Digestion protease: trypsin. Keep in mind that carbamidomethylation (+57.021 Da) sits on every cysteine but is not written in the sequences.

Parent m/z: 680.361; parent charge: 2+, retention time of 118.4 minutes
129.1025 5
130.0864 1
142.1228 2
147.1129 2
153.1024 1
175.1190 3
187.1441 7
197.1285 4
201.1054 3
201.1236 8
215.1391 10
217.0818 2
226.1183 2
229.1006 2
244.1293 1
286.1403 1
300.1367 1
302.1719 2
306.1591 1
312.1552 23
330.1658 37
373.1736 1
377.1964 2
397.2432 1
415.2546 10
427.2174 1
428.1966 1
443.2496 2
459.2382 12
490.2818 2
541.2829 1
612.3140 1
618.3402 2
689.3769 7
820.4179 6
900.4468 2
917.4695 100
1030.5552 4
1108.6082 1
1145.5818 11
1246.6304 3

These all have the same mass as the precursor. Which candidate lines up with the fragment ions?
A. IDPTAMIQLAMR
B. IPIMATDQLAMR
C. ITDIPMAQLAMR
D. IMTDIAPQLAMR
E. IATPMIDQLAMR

Best fit: C

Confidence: firm
Assigned peaks: 917.47 y8, 330.17 b3, 312.16 b3-H2O, 459.24 y8^2, 1145.58 y10, 215.14 b2, 415.25 a4, 187.14 a2, 689.38 y6, 820.42 y7, 197.13 b2-H2O, 1030.56 y9, 1246.63 y11, 201.11 internal-PM-CO, 175.12 y1, 900.45 y8-NH3, 618.34 y5, 377.20 y3, 229.10 internal-PM, 217.08 internal-TD, 302.17 a3, 490.28 y4, 443.25 b4, 306.16 y2, 428.20 internal-PMAQ, 427.22 internal-TDIP, 300.14 internal-PMA, 612.31 internal-PMAQLA, 541.28 internal-PMAQL